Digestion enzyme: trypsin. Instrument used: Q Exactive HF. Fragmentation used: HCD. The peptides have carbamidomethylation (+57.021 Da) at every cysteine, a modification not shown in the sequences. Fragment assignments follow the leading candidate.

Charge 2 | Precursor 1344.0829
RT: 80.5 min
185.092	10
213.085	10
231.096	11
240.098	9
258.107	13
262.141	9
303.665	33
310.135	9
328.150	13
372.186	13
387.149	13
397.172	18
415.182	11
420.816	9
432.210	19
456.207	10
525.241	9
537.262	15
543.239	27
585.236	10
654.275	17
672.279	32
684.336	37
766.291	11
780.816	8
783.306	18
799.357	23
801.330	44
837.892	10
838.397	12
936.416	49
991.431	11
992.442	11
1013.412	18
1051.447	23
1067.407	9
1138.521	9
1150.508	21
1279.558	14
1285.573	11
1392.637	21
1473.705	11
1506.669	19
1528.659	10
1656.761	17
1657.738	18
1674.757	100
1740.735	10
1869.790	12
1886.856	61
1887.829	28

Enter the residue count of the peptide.
23 amino acid residues.

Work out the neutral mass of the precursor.
In daltons, 2686.151, from (m/z − 1.00728) × 2.

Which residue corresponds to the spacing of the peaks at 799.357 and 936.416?
They sit 137.059 apart, and that matches histidine (H) (residue mass 137.059).

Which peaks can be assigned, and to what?
185.09 b2
213.09 internal PD
231.10 internal TE
240.10 internal EQ-H2O
258.11 internal EQ
262.14 y2
328.15 internal PTE
372.19 y3-H2O
387.15 internal EQE
397.17 b4-H2O
415.18 b4
456.21 internal PTEQ
537.26 y4
543.24 b5
654.28 b6-H2O
672.28 b6
684.34 y5
783.31 b7-H2O
799.36 y6
801.33 b7
837.89 y14 2+
838.40 y14 2+ M+1
936.42 y7
1013.41 b9
1051.45 y8
1150.51 y9
1279.56 y10
1392.64 y11
1506.67 y12
1656.76 y14-H2O
1657.74 y14-NH3
1674.76 y14
1886.86 y16

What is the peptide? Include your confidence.
SPTEQEEPDPANLEVDHDFFQDK
Reliability: secure, 99%

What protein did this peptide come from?
FAD-dependent oxidoreductase domain-containing protein 1 (FOXRED1, Q96CU9, Homo sapiens), residues 364 to 386.

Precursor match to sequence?
The theoretical m/z is 1344.0908, which gives an error of -5.9 ppm.

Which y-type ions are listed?
y2, y4, y5, y6, y7, y8, y9, y10, y11, y12, y14 and y16.

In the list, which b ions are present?
b2, b4, b5, b6, b7 and b9.